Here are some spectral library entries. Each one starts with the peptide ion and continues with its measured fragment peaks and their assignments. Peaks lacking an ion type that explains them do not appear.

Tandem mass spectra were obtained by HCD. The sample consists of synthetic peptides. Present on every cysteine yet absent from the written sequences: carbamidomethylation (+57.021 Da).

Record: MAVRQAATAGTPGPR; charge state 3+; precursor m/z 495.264
picco 426.25 int. 100 <y4>
picco 584.31 int. 54 <y6>
picco 409.22 int. 39 <y4-NH3>
picco 655.35 int. 32 <y7>
picco 213.63 int. 27 <y4 2+>
picco 728.39 int. 26 <b7>
picco 657.35 int. 25 <b6>
picco 756.40 int. 25 <y8>
picco 329.19 int. 21 <y3>
picco 255.14 int. 20 <y2-NH3>
picco 700.39 int. 19 <a7>
picco 175.09 int. 18 <a2>
picco 676.87 int. 16 <y14 2+>
picco 566.30 int. 15 <y6-H2O>
picco 811.42 int. 15 <b8-H2O>
picco 629.36 int. 14 <a6>
picco 667.87 int. 13 <y14-H2O 2+>
picco 641.35 int. 13 <y13 2+>
picco 203.08 int. 12 <b2>
picco 586.31 int. 12 <b5>
picco 458.25 int. 10 <b4>
picco 527.30 int. 10 <y5>
picco 637.34 int. 9 <y7-H2O>
picco 312.17 int. 9 <y3-NH3>
picco 829.43 int. 9 <b8>
picco 145.10 int. 9 <AT-CO internal>
picco 155.08 int. 9 <PG internal>
picco 175.12 int. 8 <y1>
picco 173.09 int. 8 <AT internal>
picco 632.35 int. 8 <y13-H2O 2+>
picco 272.17 int. 8 <y2>
picco 801.44 int. 8 <a8>
picco 738.39 int. 8 <y8-H2O>
picco 957.49 int. 8 <b10>
picco 455.27 int. 8 <AVRQ internal>
picco 406.22 int. 6 <b8-H2O 2+>
picco 159.08 int. 5 <GT internal>
picco 127.09 int. 5 <PG-CO internal>
picco 283.66 int. 5 <y6-H2O 2+>
picco 293.66 int. 5 <b5 2+>
picco 827.44 int. 4 <y9>
picco 230.11 int. 4 <TAG internal>
picco 327.21 int. 4 <AVR internal>
Est. probability: 0.99